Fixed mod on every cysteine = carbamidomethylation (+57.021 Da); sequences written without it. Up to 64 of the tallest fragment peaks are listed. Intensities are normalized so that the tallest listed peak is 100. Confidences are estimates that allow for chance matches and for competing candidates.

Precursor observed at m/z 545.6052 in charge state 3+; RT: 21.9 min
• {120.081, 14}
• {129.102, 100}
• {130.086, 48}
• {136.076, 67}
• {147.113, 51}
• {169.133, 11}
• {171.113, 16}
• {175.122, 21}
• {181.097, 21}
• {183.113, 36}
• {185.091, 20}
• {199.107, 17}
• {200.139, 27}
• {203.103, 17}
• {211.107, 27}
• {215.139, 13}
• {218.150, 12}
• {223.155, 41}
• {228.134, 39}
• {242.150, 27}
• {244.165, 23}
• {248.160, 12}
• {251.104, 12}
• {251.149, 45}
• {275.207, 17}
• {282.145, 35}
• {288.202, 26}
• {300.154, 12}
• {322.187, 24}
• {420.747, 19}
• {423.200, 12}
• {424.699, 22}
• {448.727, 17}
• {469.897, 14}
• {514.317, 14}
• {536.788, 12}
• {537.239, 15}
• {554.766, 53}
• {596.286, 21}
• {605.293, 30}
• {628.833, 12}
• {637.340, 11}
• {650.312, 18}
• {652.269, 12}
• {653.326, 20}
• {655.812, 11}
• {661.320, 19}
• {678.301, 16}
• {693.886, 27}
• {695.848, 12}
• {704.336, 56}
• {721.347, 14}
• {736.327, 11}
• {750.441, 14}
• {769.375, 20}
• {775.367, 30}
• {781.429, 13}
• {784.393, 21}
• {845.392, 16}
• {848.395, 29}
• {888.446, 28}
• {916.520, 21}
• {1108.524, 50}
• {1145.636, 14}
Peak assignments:
- 129.10: y1-H2O
- 136.08: imm Y
- 704.34: y13++
- 554.77: y10++
- 147.11: y1
- 1108.52: y10
- 130.09: y1-NH3
- 228.13: b2
- 282.15: internal PTT-H2O
- 605.29: y11++
- 211.11: b2-NH3
- 200.14: a2
- 596.29: y11-H2O++
- 653.33: y6
- 448.73: y8++
- 721.35: b7-H2O
- 469.90: y13+++
- 300.15: internal PTT
- 218.15: y2
- 655.81: y12++
Potential peptides:
  INPTTPDDKGNYTAK 0.99
Mods: none; Chemical formula: C70H111N19O26; Theoretical neutral mass: 1633.7948 Da; Bonds covered: 8 of 14; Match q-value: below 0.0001; Measured neutral mass: 1633.794 Da; Residues the ladder does not order: I1-N2, P6-D7, D8-K9, G10-T13

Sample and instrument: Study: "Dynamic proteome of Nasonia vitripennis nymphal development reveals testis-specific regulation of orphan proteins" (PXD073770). Sample origin: Nasonia vitripennis. Peptides were generated by digestion with trypsin. The spectra were recorded on Q Exactive HF.